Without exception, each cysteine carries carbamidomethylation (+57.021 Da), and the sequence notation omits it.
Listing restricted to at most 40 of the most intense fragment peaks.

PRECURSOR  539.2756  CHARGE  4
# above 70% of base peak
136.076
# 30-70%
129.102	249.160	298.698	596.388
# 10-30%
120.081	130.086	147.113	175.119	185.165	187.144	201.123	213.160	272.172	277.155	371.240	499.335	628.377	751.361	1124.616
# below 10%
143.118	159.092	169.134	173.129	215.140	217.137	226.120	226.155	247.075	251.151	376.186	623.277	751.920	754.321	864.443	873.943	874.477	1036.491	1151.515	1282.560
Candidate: YLMDEGAHLHIYDPKVPR
Confidence: very strong, 99%
Runners-up: nothing close
Theoretical neutral mass: 2153.0728 Da | Mass error: +0.2 ppm | Bonds covered: 10 of 17 | From protein: UDP-glucose 6-dehydrogenase (UGDH, O60701) | Protein positions: 356-373 | Organism: Homo sapiens | Precursor neutral mass: 2153.073 Da
Peak assignments: 136.08: immonium Y | 175.12: y(1) | 226.16: int(PK) | 247.08: int(MD) | 249.16: a(2) | 251.15: int(HL) | 272.17: y(2) | 277.16: b(2) | 298.70: y(5)^2 | 371.24: y(3) | 499.34: y(4) | 596.39: y(5) | 751.92: y(13)^2 | 873.94: y(15)^2 | 874.48: y(7) | 1124.62: y(9)

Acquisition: The sample was taken from Homo sapiens. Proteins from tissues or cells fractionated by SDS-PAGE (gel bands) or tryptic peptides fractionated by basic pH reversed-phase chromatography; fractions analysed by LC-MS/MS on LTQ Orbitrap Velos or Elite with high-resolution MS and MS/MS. Conditions of this sample: clinical group: histologically normal; time: fetal; material: liver; extract: basic reversed-phase peptide fractionation; method: basic reversed-phase fractionation, LTQ Orbitrap Elite; fraction: 24. Protease: trypsin. Spectra were acquired by HCD fragmentation.